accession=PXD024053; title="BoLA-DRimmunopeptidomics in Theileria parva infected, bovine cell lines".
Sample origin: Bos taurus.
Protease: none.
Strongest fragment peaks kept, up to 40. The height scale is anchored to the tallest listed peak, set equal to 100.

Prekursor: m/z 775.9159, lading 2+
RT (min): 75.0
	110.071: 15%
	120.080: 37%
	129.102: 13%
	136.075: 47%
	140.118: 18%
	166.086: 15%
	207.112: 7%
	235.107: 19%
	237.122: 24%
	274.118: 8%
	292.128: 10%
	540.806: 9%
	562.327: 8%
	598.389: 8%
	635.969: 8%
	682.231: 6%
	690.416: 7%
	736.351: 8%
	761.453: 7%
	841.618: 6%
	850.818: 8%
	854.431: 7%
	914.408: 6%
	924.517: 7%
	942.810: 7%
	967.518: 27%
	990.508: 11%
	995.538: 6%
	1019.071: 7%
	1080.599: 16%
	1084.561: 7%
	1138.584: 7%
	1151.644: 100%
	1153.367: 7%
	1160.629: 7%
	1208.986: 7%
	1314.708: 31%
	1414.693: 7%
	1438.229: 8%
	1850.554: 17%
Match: GSFVYTKALLAYAF 0.99
Theoretical neutral mass: 1549.8181 Da; Error: -0.5 ppm; Bonds covered: 8 of 13; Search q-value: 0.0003; Measured neutral mass: 1549.817 Da; Residues whose order the peaks leave open: G1-F3, Y5-A8
Peak assignments:
120.08: imm. F
136.08: imm. Y
166.09: y1
207.11: SF-CO internal
235.11: SF internal
237.12: y2
274.12: b3-H2O
292.13: b3
540.81: b10++
854.43: b8
967.52: b9
1080.60: b10
1151.64: b11
1160.63: y10
1314.71: b12